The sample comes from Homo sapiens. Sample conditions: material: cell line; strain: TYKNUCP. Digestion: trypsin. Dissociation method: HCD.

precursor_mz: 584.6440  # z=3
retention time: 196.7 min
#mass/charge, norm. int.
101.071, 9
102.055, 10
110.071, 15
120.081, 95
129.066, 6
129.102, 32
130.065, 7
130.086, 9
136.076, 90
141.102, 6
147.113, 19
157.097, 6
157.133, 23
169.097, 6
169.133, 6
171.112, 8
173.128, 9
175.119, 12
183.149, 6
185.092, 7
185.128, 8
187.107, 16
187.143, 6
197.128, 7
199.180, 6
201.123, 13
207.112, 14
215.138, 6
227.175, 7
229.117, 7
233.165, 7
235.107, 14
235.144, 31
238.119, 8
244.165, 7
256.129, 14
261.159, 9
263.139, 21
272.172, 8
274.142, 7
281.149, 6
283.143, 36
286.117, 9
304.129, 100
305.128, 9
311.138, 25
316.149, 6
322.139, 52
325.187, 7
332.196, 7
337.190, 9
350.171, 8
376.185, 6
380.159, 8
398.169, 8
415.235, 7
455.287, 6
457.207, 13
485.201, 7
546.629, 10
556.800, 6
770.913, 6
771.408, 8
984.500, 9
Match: [Carbamyl]-APSLDIKGPEVDVSGPK
Certainty: very likely
Mods: carbamylation on the N-terminus; Chemical formula: C76H126N20O27; Calculated mass: 1750.9101 Da; Bonds covered: 6 of 16; Source protein: Neuroblast differentiation-associated protein AHNAK (AHNAK, Q09666); Residues: 3324-3340; Organism: Homo sapiens; Precursor neutral mass: 1750.910 Da; Order taken from the database: S3-I6, G8-G15
Peaks accounted for:
129.102: y1-H2O
235.144: y5-H2O++
147.113: y1
102.055: E immonium
546.629: y16+++
130.086: y1-NH3
984.500: y10
771.408: y15++ isotope
244.165: y2
770.913: y15++
556.800: y11++